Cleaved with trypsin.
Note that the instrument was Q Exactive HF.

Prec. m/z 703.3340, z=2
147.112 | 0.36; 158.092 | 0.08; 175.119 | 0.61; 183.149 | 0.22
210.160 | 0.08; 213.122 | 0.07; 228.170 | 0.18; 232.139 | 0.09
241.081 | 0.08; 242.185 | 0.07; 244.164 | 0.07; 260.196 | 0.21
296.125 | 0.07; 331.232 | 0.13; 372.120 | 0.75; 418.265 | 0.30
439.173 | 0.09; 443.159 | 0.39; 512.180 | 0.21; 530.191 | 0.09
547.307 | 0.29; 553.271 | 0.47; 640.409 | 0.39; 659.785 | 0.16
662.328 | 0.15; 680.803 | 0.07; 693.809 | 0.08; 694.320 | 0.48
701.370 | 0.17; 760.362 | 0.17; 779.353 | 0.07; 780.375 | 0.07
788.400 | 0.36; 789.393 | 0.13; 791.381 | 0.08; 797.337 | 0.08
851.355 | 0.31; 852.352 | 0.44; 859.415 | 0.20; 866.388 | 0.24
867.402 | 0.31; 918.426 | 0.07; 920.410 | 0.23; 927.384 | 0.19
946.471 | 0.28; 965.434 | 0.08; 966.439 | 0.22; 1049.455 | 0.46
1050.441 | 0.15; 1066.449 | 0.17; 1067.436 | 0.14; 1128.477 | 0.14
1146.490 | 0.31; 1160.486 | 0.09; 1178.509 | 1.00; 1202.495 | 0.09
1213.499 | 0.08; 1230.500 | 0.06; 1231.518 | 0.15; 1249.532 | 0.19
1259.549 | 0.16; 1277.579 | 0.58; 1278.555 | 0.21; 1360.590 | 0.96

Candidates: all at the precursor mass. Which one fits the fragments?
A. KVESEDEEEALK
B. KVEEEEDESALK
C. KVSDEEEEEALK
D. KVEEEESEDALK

Which one? B, KVEEEEDESALK. Match counts for b and y ions: 9 for A, 14 for B, 8 for C and 12 for D.

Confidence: 90%
Ion assignments: 1178.509: y10, 1277.579: y11, 694.320: prec-H2O++, 1049.455: y9, 147.112: y1, 1146.490: b10, 418.265: y4, 547.307: y5, 920.410: y8, 260.196: y2, 228.170: b2, 1259.549: b11, 662.328: y6, 1128.477: b10-H2O, 331.232: y3, 1160.486: y10-H2O, 791.381: y7, 210.160: b2-H2O, 242.185: y2-H2O